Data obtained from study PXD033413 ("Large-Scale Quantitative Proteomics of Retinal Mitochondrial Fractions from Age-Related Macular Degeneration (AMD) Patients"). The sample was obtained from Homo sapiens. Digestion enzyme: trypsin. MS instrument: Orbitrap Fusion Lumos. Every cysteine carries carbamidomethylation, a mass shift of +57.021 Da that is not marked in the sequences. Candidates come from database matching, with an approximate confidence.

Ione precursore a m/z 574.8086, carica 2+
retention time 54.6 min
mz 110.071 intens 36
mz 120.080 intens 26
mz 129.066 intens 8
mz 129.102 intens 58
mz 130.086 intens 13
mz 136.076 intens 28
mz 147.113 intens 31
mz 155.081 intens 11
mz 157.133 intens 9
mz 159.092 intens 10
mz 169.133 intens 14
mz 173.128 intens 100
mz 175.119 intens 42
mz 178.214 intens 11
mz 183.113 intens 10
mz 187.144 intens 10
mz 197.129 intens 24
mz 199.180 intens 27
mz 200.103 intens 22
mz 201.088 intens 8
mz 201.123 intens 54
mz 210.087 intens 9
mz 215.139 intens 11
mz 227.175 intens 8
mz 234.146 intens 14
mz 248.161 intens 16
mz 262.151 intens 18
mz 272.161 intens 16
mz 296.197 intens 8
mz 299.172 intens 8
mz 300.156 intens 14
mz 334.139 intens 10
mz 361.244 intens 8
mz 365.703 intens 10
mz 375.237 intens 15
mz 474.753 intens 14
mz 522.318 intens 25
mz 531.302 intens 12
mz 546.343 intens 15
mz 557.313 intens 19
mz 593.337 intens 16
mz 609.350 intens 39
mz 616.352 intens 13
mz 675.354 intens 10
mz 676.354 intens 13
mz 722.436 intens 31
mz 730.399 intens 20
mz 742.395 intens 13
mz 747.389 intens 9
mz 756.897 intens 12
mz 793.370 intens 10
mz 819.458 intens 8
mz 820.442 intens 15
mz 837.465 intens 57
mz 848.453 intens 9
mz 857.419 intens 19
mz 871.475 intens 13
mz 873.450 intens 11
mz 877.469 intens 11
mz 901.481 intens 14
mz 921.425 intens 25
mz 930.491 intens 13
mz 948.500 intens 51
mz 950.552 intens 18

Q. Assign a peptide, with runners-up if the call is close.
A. SLAFHTMLTK (99%)

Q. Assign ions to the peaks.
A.
- y1, 147.11
- y2, 248.16
- y3, 361.24
- y5, 593.34
- y6, 730.40
- y6^2, 365.70
- y7, 877.47
- y8, 948.50
- y8^2, 474.75
- y9^2, 531.30
- b2, 201.12
- b3, 272.16
- y1-H2O, 129.10
- y1-NH3, 130.09
- y8-H2O, 930.49
- b2-H2O, 183.11
- a2, 173.13
- imm. H, 110.07
- imm. F, 120.08
Likely co-fragmented peptide: GAALDLSPLHR [z=2] - b2 129.07, y1 175.12, b3 200.10, y4 522.32, y5 609.35, y6 722.44, y7 837.47